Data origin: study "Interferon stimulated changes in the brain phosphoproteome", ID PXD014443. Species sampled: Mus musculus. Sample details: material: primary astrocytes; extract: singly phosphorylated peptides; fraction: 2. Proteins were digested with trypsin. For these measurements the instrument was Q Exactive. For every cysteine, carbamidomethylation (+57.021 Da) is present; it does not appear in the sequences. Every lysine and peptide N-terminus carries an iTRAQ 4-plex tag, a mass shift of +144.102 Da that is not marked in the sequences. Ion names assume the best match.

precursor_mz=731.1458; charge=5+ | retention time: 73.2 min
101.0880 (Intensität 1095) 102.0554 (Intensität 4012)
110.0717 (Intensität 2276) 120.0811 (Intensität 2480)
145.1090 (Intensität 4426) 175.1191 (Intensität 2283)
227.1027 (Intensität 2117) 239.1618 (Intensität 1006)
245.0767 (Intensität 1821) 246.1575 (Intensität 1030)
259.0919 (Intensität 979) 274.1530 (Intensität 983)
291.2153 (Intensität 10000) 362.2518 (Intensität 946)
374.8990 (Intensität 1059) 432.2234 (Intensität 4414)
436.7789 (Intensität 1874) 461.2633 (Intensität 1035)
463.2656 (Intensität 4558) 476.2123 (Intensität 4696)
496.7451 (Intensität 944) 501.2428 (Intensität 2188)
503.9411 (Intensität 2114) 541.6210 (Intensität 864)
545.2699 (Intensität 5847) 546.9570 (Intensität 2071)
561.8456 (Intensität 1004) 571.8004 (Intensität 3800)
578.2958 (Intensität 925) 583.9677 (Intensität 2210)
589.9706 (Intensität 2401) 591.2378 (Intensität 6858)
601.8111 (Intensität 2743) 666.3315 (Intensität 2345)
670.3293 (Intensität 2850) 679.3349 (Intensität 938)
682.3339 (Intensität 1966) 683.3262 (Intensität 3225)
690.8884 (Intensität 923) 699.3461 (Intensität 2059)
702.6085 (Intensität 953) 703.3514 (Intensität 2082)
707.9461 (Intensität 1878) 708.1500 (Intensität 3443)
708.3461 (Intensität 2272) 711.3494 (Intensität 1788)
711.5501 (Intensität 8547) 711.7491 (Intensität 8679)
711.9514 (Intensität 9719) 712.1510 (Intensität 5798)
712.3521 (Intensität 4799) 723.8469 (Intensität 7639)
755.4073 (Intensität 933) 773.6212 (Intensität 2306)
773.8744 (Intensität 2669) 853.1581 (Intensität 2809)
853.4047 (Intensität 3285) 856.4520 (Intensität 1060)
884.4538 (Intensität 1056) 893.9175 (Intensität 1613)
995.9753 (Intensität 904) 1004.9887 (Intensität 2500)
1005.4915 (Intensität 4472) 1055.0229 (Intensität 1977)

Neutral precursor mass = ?
3650.693 Da. Working: subtract the proton mass 1.00728 from the m/z, then multiply by 5.

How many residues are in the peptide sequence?
It has 25 residues.

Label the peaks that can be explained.
y1 +K 291.2153, y3 +GD 463.2656, y4 +D 578.2958, y6(2+) +KK 561.8456, y6(3+) 374.8990, y8(2+) +EE 690.8884, y9(2+) +E 755.4073, y9(3+) 503.9411, y10(3+) +E 546.9570, y11(2+) +E 884.4538, y11(3+) 589.9706, b1 +E 274.1530, b3 +SD 476.2123, b4 +D 591.2378, b5(2+) +K 432.2234, b7(2+) +PE 545.2699, b8(2+) +I 601.8111, b9(2+) +E 666.3315, b10(2+) +D 723.8469, y14-98(2+) 1004.9887, b14-98(2+) 893.9175, a1 246.1575, p-98(5+) 711.5501, PE internal 227.1027, ED internal 245.0767, EE internal 259.0919, PEIEDV internal 683.3262, imm E 102.0554, intact tag 145.1090, p-98(5+) iso1 711.7491, p-98(5+) iso2 711.9514, p-98(5+) iso3 712.1510, y14-98(2+) iso1 1005.4915

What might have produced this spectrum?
{"ESDDKPEIEDVGS[Phospho]DEEEEEKKDGDK": "99%"}

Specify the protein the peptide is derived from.
Heat shock protein HSP 90-alpha (Hsp90aa1, P07901), residues 251 to 275.

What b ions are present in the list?
b1, b3, b4, b5, b7, b8, b9 and b10.